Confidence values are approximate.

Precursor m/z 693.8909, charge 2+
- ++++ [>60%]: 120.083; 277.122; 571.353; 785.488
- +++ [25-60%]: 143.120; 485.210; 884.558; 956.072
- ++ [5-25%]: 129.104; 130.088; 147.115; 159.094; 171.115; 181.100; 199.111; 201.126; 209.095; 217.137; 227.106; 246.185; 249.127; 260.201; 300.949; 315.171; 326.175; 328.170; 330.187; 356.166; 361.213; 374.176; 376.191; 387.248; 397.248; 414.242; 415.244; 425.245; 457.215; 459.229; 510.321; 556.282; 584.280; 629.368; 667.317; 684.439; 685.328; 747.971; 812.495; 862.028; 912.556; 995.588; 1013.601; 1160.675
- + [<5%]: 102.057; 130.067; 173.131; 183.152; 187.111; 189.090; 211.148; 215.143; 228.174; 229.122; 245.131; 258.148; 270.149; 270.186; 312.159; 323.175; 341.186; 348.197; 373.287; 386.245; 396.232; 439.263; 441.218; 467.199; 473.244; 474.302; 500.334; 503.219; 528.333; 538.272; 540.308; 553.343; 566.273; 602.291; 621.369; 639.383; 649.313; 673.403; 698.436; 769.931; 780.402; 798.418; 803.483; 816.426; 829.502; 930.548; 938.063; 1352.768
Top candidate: EPFEVTLPLDVK
Est. probability: 99%
Modifications: none
Theoretical neutral mass: 1385.7442 Da
Precursor mass error: +16.6 ppm
Share of listed intensity explained: 67%
Bond coverage: 11 of 11
Residues whose order the peaks leave open: none
Peak labels:
- y5, 571.353
- F immonium, 120.083
- y7, 785.488
- int. FE, 277.122
- y8, 884.558
- b4-H2O, 485.210
- y2, 246.185
- y6, 684.439
- int. PLD, 326.175
- b2-H2O, 209.095
- y1, 147.115
- y9, 1013.601
- int. FE-CO, 249.127
- int. PLDV, 425.245
- y3, 361.213
- a2, 199.111
- y10, 1160.675
- b3-H2O, 356.166
- b6-H2O, 685.328
- int. FEV, 376.191
- y1-H2O, 129.104
- b5-H2O, 584.280
- b3, 374.176
- y1-NH3, 130.088
- int. VT, 201.126
- y11++, 629.368
- y9-H2O, 995.588
- b2, 227.106
- int. PF-CO, 217.137
- int. PFEV, 473.244
- b4, 503.219
- int. PF, 245.131
- int. LPLD, 439.263
- b7-H2O, 798.418
- y5-H2O, 553.343
- int. EV, 229.122
- int. TL, 215.143
- a1, 102.057
- y4, 474.302
- b5, 602.291
- int. VT-CO, 173.131
- int. LP, 211.148
- b7, 816.426
- int. LP-CO, 183.152
- y2-H2O, 228.174

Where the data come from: Conditions of this sample: material: bacterial cells; medium: meat simulation medium; time: exponential growth phase. The digest was prepared with trypsin. Setup: Q Exactive HF-X, HCD.